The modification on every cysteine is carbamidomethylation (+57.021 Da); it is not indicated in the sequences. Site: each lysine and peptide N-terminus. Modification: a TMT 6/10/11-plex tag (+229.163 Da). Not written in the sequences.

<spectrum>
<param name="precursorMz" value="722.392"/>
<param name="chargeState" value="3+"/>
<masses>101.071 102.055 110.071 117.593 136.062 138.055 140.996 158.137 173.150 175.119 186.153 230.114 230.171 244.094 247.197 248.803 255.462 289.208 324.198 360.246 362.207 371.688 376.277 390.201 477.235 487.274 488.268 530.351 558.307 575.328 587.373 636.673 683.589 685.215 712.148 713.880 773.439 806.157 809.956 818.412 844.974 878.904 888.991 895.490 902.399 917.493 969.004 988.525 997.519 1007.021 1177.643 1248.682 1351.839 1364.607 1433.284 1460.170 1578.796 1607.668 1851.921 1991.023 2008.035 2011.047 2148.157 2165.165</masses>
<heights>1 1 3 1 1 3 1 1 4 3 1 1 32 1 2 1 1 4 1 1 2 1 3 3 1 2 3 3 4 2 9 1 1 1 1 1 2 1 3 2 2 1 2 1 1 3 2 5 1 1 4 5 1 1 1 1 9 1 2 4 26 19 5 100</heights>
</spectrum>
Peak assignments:
y1 +K	376.277
y3 +PG	530.351
y4 +G	587.373
y6 +GE	773.439
y8 +GS	917.493
y9 +A	988.525
y14^2+	844.974
b1 +C	390.201
b2 +S	477.235
b7	1177.643
b8 +A	1248.682
b12	1578.796
b13^2+ +G	818.412
a1	362.207
p	2165.165
Q immonium	101.071
E immonium	102.055
tag ion	230.171
ID: CSAGSQKAGSGEGPGK
Estimated confidence: 99%
Modified residues: only the fixed ones
Calculated mass: 2164.1515 Da
Intensity explained: 60%
Bonds covered: 8 of 15
Measured neutral mass: 2164.154 Da
Stretches of unproven order: A3-K7, G9-S10, G11-E12, P14-G15

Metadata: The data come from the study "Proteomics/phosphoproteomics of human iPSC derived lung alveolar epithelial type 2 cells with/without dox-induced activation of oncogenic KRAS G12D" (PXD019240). Taxon: Homo sapiens. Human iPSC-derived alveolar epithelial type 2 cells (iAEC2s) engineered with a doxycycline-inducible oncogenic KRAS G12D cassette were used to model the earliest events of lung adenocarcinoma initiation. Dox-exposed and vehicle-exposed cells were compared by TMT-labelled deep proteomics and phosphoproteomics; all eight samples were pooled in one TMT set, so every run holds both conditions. Sample conditions: strain: iPSC line with NKX2-1 GFP and SFTPC tdTomato reporters; material: iPSC-derived alveolar epithelial type 2 cells; genotype: doxycycline-inducible KRAS G12D in AAVS1; extract: whole proteome; tmt mix: doxycycline vs vehicle. Digestion: trypsin. The spectra were recorded on Q Exactive HF-X. Multiply charged fragments may be listed at their singly charged m/z, since the data were charge-deconvoluted.